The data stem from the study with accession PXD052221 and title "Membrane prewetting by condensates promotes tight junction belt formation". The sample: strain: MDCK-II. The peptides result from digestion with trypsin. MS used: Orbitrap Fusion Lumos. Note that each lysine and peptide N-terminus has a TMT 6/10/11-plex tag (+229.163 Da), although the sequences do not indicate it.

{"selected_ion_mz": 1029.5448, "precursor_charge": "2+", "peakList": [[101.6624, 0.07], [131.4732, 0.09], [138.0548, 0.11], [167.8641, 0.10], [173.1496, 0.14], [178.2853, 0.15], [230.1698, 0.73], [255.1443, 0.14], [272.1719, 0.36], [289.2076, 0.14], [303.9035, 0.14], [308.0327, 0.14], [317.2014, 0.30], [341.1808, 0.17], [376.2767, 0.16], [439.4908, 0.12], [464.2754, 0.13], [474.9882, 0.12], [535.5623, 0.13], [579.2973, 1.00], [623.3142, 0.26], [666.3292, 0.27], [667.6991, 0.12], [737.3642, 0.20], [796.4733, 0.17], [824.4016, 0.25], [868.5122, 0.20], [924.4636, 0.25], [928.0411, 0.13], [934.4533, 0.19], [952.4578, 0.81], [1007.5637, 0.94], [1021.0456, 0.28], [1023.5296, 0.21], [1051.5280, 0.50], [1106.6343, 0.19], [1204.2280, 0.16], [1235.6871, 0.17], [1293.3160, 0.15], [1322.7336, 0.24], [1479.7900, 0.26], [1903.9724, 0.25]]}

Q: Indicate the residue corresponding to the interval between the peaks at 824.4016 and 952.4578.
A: Gap 128.0562: glutamine (Q), residue mass 128.0586.

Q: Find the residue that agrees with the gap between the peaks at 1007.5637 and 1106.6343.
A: The distance between the peaks is 99.0706, which fits the residue mass of valine (V), 99.0684.

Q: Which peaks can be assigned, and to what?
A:
230.1698  cleaved tag
255.1443  y2-NH3
272.1719  y2
289.2076  a1
317.2014  b1
341.1808  internal PTAA
464.2754  b2
579.2973  b3
666.3292  b4
737.3642  b5
796.4733  y8
824.4016  b6
924.4636  a7
934.4533  b7-H2O
952.4578  b7
1007.5637  y10
1023.5296  a8
1051.5280  b8
1106.6343  y11
1479.7900  y15

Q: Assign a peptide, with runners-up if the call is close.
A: SFDSASQVPNPTAAAIPR
How sure: near certain, 99%

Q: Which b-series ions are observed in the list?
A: b1, b2, b3, b4, b5, b6, b7 and b8.

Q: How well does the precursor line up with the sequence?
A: The m/z should be 1029.5445 in theory, so the error is +0.3 ppm.

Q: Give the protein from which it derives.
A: Cytospin-A (SPECC1L, Q2KNA0), residues 847 to 864 (other genes whose proteins hold it: 1).

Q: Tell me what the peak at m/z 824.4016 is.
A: That peak, m/z 824.4016, is b6: the first 6 residues (SFDSAS), charge 1+.